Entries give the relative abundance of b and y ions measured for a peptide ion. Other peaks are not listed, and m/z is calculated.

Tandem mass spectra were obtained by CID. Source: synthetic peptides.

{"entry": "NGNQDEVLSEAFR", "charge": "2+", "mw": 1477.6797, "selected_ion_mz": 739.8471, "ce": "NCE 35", "masses": [286.1146,322.1874,393.2245,411.2294,414.1732,522.2671,529.2001,533.2642,597.2935,609.2991,654.3149,658.2427,682.8257,722.3832,757.3111,821.4516,870.3952,950.4942,957.4272,1065.5211,1086.4698,1157.5070,1193.5797,1304.5753,1307.6227,1364.6440], "heights": [3,10,18,1,15,23,6,1,3,67,6,5,3,100,7,29,10,19,3,26,4,4,14,3,1,1], "annotation": ["b_3","y_2","y_3","y_7^2+","b_4","y_4","b_5","y_9^2+","y_10^2+","y_5","y_11^2+","b_6","y_12^2+","y_6","b_7","y_7","b_8","y_8","b_9","y_9","b_10","b_11","y_10","b_12","y_11","y_12"]}

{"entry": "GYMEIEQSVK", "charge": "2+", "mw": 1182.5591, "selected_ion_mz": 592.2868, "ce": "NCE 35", "masses": [221.0921,246.1812,333.2133,352.1326,352.2029,461.2718,481.1751,482.2444,563.7761,594.2592,703.3985,723.3018,832.4411,851.3604,938.3924,963.4816,1037.4608,1126.5449], "heights": [14,6,29,16,16,34,34,100,15,1,61,21,79,24,10,44,23,1], "annotation": ["b_2","y_2","y_3","b_3","y_6^2+","y_4","b_4","y_8^2+","y_9^2+","b_5","y_6","b_6","y_7","b_7","b_8","y_8","b_9","y_9"]}

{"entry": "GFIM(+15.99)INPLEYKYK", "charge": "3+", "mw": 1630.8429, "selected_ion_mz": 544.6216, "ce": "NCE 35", "masses": [205.0972,301.1708,310.1761,318.1812,365.6921,422.2342,438.2711,465.2166,470.7606,527.7820,578.3007,584.3240,601.3344,657.8417,692.3436,714.3838,730.3770,743.3760,787.9180,789.3964,843.4611,902.4804,940.5139,1031.5231,1054.5568,1167.6409,1194.5863,1322.6813], "heights": [7,1,1,5,1,1,1,5,3,9,3,21,2,65,2,100,5,1,1,1,1,1,1,1,1,1,1,1], "annotation": ["b_2","y_4^2+","y_2","b_3","y_5^2+","y_6^2+","y_3","b_4","y_7^2+","y_8^2+","b_5","y_9^2+","y_4","y_10^2+","b_6","y_11^2+","y_5","b_12^2+","y_12^2+","b_7","y_6","b_8","y_7","b_9","y_8","y_9","b_10","b_11"]}